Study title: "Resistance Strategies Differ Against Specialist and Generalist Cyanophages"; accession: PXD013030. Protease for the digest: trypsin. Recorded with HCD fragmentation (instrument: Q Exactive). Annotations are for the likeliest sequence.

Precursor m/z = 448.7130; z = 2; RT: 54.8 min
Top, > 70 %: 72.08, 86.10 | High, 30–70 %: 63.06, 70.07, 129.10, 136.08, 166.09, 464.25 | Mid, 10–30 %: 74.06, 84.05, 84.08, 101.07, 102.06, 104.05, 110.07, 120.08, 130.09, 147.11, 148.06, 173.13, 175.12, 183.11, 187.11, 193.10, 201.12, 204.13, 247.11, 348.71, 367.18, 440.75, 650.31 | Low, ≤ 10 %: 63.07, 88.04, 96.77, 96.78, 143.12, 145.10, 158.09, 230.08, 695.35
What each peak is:
m/z 147.11: y1
m/z 204.13: y2
m/z 464.25: y4
m/z 650.31: y6
m/z 247.11: b2
m/z 129.10: y1-H2O
m/z 130.09: y1-NH3
m/z 187.11: y2-NH3
m/z 183.11: b2-CH4SO
m/z 70.07: P immonium
m/z 72.08: V immonium
m/z 84.08: K-NH3 immonium
m/z 88.04: D immonium
m/z 104.05: M immonium
m/z 136.08: Y immonium
Proposed peptide: VM(ox)ADPYGK (confidence 99%)
Mods: oxidation on M2
Molecular formula: C39H61N9O13S
Calculated mass: 895.4110 Da
Mass error: +0.5 ppm
Share of listed intensity explained: 49%
Bond coverage: 4 of 7
Measured neutral mass: 895.411 Da